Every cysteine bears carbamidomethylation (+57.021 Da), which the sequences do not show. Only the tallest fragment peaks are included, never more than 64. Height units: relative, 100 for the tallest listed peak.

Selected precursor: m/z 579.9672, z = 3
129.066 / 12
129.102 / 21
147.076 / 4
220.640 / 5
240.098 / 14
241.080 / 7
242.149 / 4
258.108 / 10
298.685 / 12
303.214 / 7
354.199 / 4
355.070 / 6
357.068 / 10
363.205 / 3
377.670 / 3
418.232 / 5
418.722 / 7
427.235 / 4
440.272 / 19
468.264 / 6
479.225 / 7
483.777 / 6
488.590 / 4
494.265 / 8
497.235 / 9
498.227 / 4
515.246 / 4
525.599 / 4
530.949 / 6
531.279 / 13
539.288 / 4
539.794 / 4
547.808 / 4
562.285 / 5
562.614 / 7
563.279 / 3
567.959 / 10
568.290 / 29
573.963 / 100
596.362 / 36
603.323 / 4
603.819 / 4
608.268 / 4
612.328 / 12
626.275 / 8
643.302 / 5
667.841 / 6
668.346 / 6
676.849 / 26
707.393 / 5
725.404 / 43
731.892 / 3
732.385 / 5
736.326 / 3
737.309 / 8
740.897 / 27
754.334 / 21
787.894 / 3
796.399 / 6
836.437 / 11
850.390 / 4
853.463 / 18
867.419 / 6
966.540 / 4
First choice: EQKEEQLQEGVHRK, very strong, 99%
Error: -0.5 ppm
Explained intensity: 77%
Bond coverage: 11 of 13
Measured neutral mass: 1736.880 Da
Order not fixed by the main ion series: E1-Q2, G10-V11
Peak identities:
129.066 / 12 ?
129.102 / 21 y1-H2O+
147.076 / 4 ?
220.640 / 5 y3++
240.098 / 14 b2-H2O+
241.080 / 7 b2-NH3+
242.149 / 4 int QL
258.108 / 10 b2+
298.685 / 12 y5++
303.214 / 7 y2+
354.199 / 4 y6-H2O++
355.070 / 6 ?
357.068 / 10 ?
363.205 / 3 y6++
377.670 / 3 b6-H2O++
418.232 / 5 y7-H2O++
418.722 / 7 y7-NH3++
427.235 / 4 y7++
440.272 / 19 y3+
468.264 / 6 ?
479.225 / 7 ?
483.777 / 6 y8++
488.590 / 4 ?
494.265 / 8 y12+++
497.235 / 9 b4-H2O+
498.227 / 4 ?
515.246 / 4 b4+
525.599 / 4 ?
530.949 / 6 ?
531.279 / 13 ?
539.288 / 4 y9-NH3++
539.794 / 4 y9-NH3++ iso1
547.808 / 4 y9++
562.285 / 5 ?
562.614 / 7 ?
563.279 / 3 ?
567.959 / 10 ?
568.290 / 29 ?
573.963 / 100 prec-H2O+++
596.362 / 36 y5+
603.323 / 4 y10-H2O++
603.819 / 4 y10-NH3++
608.268 / 4 ?
612.328 / 12 y10++
626.275 / 8 b5-H2O+
643.302 / 5 ?
667.841 / 6 y11-H2O++
668.346 / 6 y11-H2O++ iso1
676.849 / 26 y11++
707.393 / 5 y6-H2O+
725.404 / 43 y6+
731.892 / 3 y12-H2O++
732.385 / 5 y12-NH3++
736.326 / 3 ?
737.309 / 8 ?
740.897 / 27 y12++
754.334 / 21 b6-H2O+
787.894 / 3 ?
796.399 / 6 b13++
836.437 / 11 y7-NH3+
850.390 / 4 ?
853.463 / 18 y7+
867.419 / 6 b7-H2O+
966.540 / 4 y8+

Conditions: Sample species: Homo sapiens. Peptides were fragmented with HCD.